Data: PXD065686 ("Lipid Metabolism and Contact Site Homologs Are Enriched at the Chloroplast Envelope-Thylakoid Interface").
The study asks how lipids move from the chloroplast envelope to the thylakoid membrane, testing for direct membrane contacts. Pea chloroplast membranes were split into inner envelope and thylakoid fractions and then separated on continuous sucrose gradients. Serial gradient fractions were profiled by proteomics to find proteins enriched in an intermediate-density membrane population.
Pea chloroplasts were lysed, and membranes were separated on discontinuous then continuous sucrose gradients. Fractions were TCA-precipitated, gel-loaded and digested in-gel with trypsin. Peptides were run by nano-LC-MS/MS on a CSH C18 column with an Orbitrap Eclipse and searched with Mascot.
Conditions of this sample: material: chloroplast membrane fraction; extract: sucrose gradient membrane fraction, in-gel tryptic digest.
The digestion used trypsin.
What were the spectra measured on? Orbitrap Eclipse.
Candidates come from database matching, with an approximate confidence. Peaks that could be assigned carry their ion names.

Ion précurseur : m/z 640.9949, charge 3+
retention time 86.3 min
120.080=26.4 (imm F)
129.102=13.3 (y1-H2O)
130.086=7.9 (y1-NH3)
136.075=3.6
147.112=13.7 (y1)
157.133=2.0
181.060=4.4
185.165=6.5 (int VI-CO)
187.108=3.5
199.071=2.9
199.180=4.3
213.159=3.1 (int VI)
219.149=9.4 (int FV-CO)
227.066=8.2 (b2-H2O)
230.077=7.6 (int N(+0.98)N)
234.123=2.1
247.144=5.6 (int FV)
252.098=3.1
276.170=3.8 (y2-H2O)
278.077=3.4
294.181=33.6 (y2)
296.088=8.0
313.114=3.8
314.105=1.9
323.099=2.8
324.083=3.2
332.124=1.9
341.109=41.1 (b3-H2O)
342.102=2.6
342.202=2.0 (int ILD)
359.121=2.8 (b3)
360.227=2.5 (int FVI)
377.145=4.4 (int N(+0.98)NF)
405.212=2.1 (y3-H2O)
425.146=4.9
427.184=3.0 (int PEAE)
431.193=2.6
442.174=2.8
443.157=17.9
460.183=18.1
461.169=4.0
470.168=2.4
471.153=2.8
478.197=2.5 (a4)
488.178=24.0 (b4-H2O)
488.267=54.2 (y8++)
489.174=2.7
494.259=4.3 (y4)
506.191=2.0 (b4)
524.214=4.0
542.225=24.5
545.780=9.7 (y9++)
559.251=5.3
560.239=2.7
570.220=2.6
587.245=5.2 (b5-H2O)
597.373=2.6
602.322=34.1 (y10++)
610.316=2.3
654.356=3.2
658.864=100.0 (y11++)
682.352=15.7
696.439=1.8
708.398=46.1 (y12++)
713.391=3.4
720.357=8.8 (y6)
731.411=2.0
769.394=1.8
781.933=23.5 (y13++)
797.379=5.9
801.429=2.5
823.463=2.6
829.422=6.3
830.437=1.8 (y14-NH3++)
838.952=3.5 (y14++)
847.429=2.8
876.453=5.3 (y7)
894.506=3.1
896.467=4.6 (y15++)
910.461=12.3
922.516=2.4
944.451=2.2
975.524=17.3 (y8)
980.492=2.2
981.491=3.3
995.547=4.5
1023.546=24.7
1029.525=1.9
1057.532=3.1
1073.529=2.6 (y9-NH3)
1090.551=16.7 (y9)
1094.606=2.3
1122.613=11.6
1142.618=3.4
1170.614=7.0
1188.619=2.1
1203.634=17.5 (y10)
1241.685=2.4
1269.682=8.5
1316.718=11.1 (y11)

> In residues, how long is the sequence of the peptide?
It has 16 residues.

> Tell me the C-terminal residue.
K, that is, lysine.

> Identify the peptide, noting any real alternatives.
EN(+0.98)NFVILDVRPEAEFK (confidence 0.95) or ENN(+0.98)FVILDVRPEAEFK (confidence 0.05)
The fragments leave the site open.

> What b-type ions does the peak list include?
b3 and b4.